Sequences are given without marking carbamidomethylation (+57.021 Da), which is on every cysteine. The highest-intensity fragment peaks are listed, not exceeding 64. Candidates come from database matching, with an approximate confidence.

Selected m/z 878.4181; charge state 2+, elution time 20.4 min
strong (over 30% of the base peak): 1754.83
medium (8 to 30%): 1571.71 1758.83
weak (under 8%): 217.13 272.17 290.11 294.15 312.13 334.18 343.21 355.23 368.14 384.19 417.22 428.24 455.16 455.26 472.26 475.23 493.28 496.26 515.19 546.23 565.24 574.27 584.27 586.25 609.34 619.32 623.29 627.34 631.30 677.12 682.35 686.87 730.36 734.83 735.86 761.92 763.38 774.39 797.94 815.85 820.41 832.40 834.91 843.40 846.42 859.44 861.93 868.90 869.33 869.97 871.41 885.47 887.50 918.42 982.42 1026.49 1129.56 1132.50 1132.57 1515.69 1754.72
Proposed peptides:
- ALGQGSLFDM[+15.9949]TFEAPR - high, 90%
Calculated monoisotopic mass: 1754.8298 Da; Intensity explained: 19%; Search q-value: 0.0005; Protein match: DNA polymerase III subunit alpha (Amuc_0374, B2UNA1); Position in protein: 934-949; Measured neutral mass: 1754.822 Da; Order not shown by the fragments: A1-L2, G3-L7, D9-T11, P15-R16
Fragment annotation: 272.17 = y2, 343.21 = y3, 472.26 = y4, 496.26 = b6-H2O, 609.34 = b7-H2O, 619.32 = y5, 627.34 = b7, 846.42 = precursor-CH4SO++, 982.42 = y8, 1571.71 = y14

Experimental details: Organism of origin: Akkermansia muciniphila ATCC BAA-835. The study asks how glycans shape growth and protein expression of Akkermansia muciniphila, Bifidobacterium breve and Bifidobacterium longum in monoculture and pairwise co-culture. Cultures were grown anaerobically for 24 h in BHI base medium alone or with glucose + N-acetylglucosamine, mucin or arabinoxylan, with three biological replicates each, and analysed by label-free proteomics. Recorded for this sample: strain: ATCC BAA-835; treatment: monoculture; medium: BHI base medium; material: cell pellet; time: 24 h. Digestion of the proteins employed trypsin. These spectra were measured on timsTOF Pro.